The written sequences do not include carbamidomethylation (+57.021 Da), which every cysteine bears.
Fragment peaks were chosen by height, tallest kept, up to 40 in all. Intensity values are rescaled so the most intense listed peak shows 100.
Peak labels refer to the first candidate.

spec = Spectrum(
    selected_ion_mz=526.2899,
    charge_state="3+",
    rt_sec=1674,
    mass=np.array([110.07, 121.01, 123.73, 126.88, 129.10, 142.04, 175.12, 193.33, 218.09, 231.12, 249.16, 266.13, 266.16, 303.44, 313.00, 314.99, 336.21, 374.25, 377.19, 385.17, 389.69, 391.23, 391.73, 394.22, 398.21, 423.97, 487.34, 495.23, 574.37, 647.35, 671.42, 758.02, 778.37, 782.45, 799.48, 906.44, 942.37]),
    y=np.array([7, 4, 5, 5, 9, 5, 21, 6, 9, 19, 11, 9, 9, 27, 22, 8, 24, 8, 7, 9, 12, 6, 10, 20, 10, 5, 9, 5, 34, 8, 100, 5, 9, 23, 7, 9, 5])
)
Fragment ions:
671.42,y_6
574.37,y_5
336.21,y_6++
782.45,y_7-NH3
175.12,y_1
394.22,b_3
389.69,b_7++
391.73,y_7-NH3++
487.34,y_4
266.13,internal-HQ
385.17,internal-PTAD
906.44,b_8
266.16,b_2
374.25,y_3
647.35,y_12-H2O++
799.48,y_7
377.19,b_3-NH3
110.07,immonium H
391.23,y_7-H2O++
Sequence: KHQPTADQPSLAKR 99%
Modified residues: none
Chemical formula: C67H113N23O21
Calculated monoisotopic mass: 1575.8481 Da
Mass error: -0.2 ppm
From protein: Exosome complex component 10 homolog (Dvir\GJ23053, B4M173)
Species: Drosophila virilis
Order taken from the database: K1-H2, P4-D7, A12-K13

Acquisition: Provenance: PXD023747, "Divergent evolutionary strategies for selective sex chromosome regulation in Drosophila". The analysed material came from Drosophila virilis. Conditions of this sample: treatment: FLAG-only control pull-down; extract: anti-FLAG affinity purification, on-bead tryptic digest. Proteins were digested with trypsin. MS2 spectra: HCD, acquired on Q Exactive HF.